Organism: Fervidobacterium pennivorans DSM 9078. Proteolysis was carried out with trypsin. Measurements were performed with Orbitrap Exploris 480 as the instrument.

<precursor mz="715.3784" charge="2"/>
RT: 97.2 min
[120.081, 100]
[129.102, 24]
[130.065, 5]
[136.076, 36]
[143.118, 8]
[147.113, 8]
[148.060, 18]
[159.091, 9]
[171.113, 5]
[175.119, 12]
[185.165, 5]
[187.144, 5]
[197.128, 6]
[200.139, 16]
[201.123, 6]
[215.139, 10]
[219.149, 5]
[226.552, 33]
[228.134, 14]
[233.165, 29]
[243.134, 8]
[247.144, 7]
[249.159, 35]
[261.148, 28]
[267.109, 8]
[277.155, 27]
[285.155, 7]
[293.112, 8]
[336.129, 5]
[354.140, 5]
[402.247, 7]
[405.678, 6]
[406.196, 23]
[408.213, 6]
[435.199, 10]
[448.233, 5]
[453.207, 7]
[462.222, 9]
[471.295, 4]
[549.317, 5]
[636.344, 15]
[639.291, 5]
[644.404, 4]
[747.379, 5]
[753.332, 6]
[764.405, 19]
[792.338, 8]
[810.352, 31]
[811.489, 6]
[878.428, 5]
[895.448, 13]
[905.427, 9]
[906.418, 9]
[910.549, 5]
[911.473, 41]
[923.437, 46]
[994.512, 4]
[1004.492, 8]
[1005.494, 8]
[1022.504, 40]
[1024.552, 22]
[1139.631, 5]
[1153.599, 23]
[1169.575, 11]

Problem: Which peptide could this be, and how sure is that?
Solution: LYEIFQSFGLGR [0.99]

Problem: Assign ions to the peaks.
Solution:
120.08	immonium F
136.08	immonium Y
143.12	internal GL-CO
171.11	internal GL
175.12	y1
215.14	internal EI-CO
228.13	internal GLG
243.13	internal EI
249.16	a2
277.16	b2
293.11	internal YE
402.25	y4
406.20	b3
549.32	y5
636.34	y6
747.38	y7-NH3
764.41	y7
911.47	y8
1024.55	y9
1153.60	y10

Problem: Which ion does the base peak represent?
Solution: The peak at m/z 120.081 is the ion immonium F, which here means the immonium ion of phenylalanine.

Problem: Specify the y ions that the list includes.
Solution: y1, y4, y5, y6, y7, y8, y9 and y10.